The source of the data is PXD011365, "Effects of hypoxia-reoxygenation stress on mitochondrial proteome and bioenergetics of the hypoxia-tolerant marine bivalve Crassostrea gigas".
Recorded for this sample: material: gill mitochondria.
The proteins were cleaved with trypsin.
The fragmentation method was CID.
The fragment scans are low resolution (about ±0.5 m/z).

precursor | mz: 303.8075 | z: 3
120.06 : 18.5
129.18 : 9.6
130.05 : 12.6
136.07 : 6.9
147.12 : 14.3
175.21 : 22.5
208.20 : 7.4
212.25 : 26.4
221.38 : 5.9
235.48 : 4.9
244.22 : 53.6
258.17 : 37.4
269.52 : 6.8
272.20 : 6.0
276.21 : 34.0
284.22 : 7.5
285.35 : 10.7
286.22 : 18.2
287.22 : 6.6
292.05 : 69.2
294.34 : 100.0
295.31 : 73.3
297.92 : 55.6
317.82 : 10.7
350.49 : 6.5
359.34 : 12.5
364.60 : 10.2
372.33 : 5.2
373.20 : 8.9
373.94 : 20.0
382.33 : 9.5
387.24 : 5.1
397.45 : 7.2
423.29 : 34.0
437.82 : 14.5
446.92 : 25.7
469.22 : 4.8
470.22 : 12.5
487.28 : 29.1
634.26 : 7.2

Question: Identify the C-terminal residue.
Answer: That is lysine (K).

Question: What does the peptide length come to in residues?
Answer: Length: 7 residues.

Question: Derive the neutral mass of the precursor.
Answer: It is 908.401 Da, since (m/z − 1.00728) × 3 gives that value.

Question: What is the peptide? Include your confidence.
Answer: YHADFEK (prob. 99%)

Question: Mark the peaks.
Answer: 120.06 = F immonium | 129.18 = y1-H2O+ | 130.05 = y1-NH3+ | 147.12 = y1+ | 212.25 = y3++ | 244.22 = b4++ | 276.21 = y2+ | 297.92 = p-H2O+++ | 317.82 = b5++ | 372.33 = b3+ | 373.94 = y6++ | 382.33 = b6++ | 423.29 = y3+ | 469.22 = b4-H2O+ | 487.28 = b4+ | 634.26 = b5+

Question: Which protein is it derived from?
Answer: LIM and SH3 domain protein Lasp (CGI_10024066, K1QNP7), residues 191 to 197 (other genes whose proteins hold it: 2).

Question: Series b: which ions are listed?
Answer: b3, b4, b5 and b6.

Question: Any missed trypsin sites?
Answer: Zero.

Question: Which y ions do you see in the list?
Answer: y1, y2, y3 and y6.